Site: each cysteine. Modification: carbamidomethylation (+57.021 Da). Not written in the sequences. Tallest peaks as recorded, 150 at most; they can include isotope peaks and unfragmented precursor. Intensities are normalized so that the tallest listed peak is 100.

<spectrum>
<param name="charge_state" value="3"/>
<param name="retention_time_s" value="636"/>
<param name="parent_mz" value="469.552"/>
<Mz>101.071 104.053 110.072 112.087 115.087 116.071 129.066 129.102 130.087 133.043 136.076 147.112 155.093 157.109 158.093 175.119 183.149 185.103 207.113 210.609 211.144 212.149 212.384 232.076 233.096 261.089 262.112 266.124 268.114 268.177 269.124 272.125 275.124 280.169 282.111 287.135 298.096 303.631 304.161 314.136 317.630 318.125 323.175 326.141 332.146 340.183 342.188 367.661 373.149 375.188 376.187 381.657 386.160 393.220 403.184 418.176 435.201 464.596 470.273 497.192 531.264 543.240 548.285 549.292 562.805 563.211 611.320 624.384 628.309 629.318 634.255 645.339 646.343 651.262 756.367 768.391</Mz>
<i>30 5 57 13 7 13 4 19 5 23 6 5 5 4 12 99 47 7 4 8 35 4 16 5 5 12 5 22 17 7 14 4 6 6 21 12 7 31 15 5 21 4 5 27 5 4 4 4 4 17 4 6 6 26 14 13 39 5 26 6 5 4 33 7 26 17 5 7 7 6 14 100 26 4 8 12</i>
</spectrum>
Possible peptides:
1. AGHHCAQPLMER, 99%
Modifications: only the fixed ones
Cleavages seen: 10 of 11
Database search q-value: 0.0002
Observed mass: 1405.634 Da
Ions assigned: y5 at 645.339 | y1 at 175.119 | Imm-H at 110.072 | internal PL-CO at 183.149 | y3 at 435.201 | internal PL at 211.144 | y4 at 548.285 | a2 at 101.071 | y5 M+1 at 646.343 | Imm-C(cam) at 133.043 | b3 at 266.124 | b5^2 at 282.111 | b6^2 at 317.630 | a4 at 375.188 | b5 at 563.211 | y2 at 304.161 | b6 at 634.255 | b4 at 403.184 | y3-NH3 at 418.176 | Imm-R-NH3 at 112.087 | y1-NH3 at 158.093 | internal ME at 261.089 | y2-NH3 at 287.135 | y6-NH3 at 756.367 | internal HC at 298.096 | y4 M+1 at 549.292 | y5-NH3 at 628.309 | b7^2 at 381.657 | internal HH at 275.124 | internal HCAQ at 497.192 | y4-NH3 at 531.264 | y5^2 at 323.175 | internal GHH at 332.146 | Imm-M at 104.053 | internal ME-CO at 233.096 | internal CA at 232.076 | b10-H2O^2 at 543.240 | y1-H2O at 157.109 | b2 at 129.066 | b7-NH3^2 at 373.149 | internal PL M+1 at 212.149

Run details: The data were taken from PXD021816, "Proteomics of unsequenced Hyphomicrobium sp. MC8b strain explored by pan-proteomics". Origin (species): Hyphomicrobium sp. MC8b. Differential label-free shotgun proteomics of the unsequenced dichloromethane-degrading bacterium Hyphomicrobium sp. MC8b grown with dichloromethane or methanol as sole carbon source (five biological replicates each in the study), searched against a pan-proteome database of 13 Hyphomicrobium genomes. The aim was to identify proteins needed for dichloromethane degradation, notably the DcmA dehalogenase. Experimental condition: strain: MC8b; material: cells; medium: mineral minimal medium; time: exponential phase; genome: PRJEB40967. Proteins were digested with trypsin. Instrument | Q Exactive HF.